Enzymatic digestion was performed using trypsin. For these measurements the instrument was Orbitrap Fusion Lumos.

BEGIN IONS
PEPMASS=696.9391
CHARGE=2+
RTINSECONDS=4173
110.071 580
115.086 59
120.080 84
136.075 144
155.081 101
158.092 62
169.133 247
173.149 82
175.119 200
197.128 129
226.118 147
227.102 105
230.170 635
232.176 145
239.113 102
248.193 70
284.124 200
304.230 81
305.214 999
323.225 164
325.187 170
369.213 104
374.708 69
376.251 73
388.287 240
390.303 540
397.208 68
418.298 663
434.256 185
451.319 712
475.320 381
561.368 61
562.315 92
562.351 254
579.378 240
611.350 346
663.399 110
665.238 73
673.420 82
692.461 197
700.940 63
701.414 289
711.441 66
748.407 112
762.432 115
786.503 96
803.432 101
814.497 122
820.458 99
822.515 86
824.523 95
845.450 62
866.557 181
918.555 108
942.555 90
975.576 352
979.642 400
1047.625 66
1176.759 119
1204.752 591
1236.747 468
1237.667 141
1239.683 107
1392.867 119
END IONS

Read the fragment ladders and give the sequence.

Precursor: m/z 696.9391; charge: 2+; neutral mass: 1391.864 Da.

y series, reading in from the C-terminus, initial value water plus a proton (19.018):
y1 451.319: +432.301 = K(+304.21)
y2 579.378: +128.059 = Q
y3 692.461: +113.083 = L/I
y5 918.555: +226.094 = perhaps E + P (order unknown)
y6 975.576: +57.021 = G
MH+ exceeds the last y ion by 417.29, corresponding to L/I with the terminal +304.21

b ladder (N-terminus first), start = proton (1.007):
b1 418.298: +417.291 = L/I with the terminal +304.21
b2 475.320: +57.022 = G
b4 701.414: +226.094 = perhaps E + P (order unknown)
b5 814.497: +113.083 = L/I
b6 942.555: +128.058 = Q
What remains between the final b ion and the whole peptide (MH+, less water)? 432.31 = K(+304.21)

The steps fix (+304.21)-LG[226.094]LQK(+304.21), where a mass stands for residues that they leave open. L = Leu or Ile.

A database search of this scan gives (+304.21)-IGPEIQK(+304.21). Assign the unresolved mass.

226.094 Da is PE, whose residues add up to 226.095.
The peptide's calculated mass is 1391.863 Da.

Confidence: very likely, 95%
Interpreted peaks: internal GPE (284.124); tag ion (305.214); a1 (390.303); internal GPEI (397.208); b1 (418.298); y1 (451.319); b2 (475.320); y2-H2O (561.368); y2-NH3 (562.351); y2 (579.378); a4 (673.420); y3 (692.461); b4 (701.414); a5 (786.503); b5 (814.497); y5 (918.555); b6 (942.555); y6 (975.576); prec (1392.867)